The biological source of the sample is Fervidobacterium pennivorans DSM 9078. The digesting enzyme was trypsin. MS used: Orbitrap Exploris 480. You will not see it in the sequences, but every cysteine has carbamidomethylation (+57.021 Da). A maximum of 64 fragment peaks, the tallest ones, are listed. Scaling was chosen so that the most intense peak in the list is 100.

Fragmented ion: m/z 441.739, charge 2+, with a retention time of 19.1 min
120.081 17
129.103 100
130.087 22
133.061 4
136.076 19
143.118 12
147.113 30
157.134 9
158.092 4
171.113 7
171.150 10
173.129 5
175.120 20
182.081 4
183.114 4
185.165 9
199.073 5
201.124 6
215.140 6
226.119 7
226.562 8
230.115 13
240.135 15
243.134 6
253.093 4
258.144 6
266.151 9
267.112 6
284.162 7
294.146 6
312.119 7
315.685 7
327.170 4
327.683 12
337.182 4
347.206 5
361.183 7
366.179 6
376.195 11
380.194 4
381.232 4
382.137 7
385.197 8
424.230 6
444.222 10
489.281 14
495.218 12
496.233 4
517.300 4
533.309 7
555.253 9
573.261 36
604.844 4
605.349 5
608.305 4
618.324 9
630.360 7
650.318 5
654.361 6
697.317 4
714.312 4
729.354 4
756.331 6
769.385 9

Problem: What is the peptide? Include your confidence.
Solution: IDHEIQK
Probability correct: 99%

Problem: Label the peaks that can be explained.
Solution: y1-H2O 129.103 | y1-NH3 130.087 | y1 147.113 | a2 201.124 | y2-NH3 258.144 | y5++ 327.683 | b3 366.179 | y6-H2O++ 376.195 | internal HEI 380.194 | internal DHE 382.137 | y6++ 385.197 | b4 495.218 | y4 517.300 | b5 608.305 | y5 654.361 | y6 769.385

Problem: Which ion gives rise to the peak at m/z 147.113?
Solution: At m/z 147.113: y1, corresponding to the last residue (K), charge 1+.

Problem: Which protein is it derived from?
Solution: ATP-dependent zinc metalloprotease FtsH (ftsH, H9UAJ7), residues 552 to 558.

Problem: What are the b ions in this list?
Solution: b3, b4 and b5.

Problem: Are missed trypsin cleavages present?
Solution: No, none.